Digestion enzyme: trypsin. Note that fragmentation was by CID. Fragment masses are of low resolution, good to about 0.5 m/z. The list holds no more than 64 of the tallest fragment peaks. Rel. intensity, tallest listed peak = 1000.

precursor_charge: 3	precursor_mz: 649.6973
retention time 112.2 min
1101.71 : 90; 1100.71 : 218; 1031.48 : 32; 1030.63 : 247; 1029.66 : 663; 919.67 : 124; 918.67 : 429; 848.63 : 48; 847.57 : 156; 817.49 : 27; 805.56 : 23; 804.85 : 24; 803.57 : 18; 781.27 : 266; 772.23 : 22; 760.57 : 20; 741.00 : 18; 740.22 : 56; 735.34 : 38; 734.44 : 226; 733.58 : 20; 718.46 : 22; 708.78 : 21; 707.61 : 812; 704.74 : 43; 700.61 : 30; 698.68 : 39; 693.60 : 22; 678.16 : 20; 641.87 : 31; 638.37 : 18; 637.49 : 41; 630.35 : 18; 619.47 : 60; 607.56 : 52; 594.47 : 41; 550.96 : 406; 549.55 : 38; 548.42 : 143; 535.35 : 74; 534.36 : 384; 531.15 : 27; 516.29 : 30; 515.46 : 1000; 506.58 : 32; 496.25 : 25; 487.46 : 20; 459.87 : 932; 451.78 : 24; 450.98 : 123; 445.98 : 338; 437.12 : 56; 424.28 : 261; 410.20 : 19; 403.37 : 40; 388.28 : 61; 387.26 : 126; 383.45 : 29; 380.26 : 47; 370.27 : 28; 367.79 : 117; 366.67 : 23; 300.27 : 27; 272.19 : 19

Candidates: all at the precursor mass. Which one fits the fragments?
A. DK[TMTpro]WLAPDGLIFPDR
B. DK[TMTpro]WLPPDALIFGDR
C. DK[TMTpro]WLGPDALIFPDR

DK[TMTpro]WLAPDGLIFPDR, listed as A. Matches (b and y ions) = 21 for A, 9 for B and 16 for C.

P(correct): 99%
Fragment ions:
367.79: b3(2+)
370.27: y3-17
387.26: y3
424.28: b4(2+)
450.98: b5-18(2+)
459.87: b5(2+)
515.46: y9(2+)
534.36: y4
535.35: y4 M+1
548.42: b2
549.55: b2 M+1
550.96: y10(2+)
594.47: b8(2+)
607.56: y11(2+)
700.61: y12(2+)
707.61: b10(2+)
734.44: b3
735.34: b3 M+1
760.57: y6
781.27: b11(2+)
817.49: y7
847.57: b4
848.63: b4 M+1
918.67: b5
919.67: b5 M+1
1029.66: y9
1030.63: y9 M+1
1100.71: y10
1101.71: y10 M+1